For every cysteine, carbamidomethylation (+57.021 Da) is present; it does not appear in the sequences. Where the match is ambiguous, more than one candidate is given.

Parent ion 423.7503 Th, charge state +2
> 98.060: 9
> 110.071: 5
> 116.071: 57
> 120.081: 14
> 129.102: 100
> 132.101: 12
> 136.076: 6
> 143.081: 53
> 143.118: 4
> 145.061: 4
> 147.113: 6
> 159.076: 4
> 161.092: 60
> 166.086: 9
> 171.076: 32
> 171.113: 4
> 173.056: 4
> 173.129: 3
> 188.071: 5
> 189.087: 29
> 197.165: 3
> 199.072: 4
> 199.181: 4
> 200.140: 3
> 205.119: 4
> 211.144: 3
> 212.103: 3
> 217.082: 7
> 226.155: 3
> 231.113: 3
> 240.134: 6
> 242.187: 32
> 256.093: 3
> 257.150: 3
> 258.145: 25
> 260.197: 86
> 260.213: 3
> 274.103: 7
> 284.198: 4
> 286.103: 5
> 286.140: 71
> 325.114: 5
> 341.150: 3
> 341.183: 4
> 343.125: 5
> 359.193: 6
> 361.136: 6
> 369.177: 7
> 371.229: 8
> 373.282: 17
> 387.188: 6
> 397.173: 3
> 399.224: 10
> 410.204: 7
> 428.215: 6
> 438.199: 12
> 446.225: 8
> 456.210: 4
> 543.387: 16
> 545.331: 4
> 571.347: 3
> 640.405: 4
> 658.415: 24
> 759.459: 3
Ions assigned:
ion	m/z
y1+	132.101
y2+	260.197
y3+	373.282
y5+	543.387
y6+	658.415
y7+	759.459
b2+	189.087
b4+	361.136
y2-H2O+	242.187
y6-H2O+	640.405
y7-H2O++	371.229
b2-H2O+	171.076
b3-H2O+	286.103
b4-H2O+	343.125
b5-H2O+	456.210
a2+	161.092
internal TDG-H2O	256.093
internal TDG	274.103
internal GLI	284.198
internal DGL	286.140
internal TDGL	387.188
internal DGLI	399.224
Top hit: STDGLIKL
Posterior probability: 99%
Bond coverage: 7 of 7 | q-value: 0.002 | Protein match: Probable citrate synthase, mitochondrial (cts-1, P34575) | Protein's organism: Caenorhabditis elegans | Order not fixed by the main ion series: none

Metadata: Species: Caenorhabditis elegans. Conditions of this sample: strain: syp-4::ha(ie29); gfp::cosa-1(meIs8); genotype: HA-tagged SYP-4, GFP-tagged COSA-1; material: meiotic nuclei from germline; time: young adult (48 hours after L1); medium: peptone-enriched nematode growth medium with E. coli OP50; treatment: bait: anti-HA antibody (SYP-4::HA); extract: anti-HA immunoprecipitation, in-gel digestion. The digesting enzyme was chymotrypsin.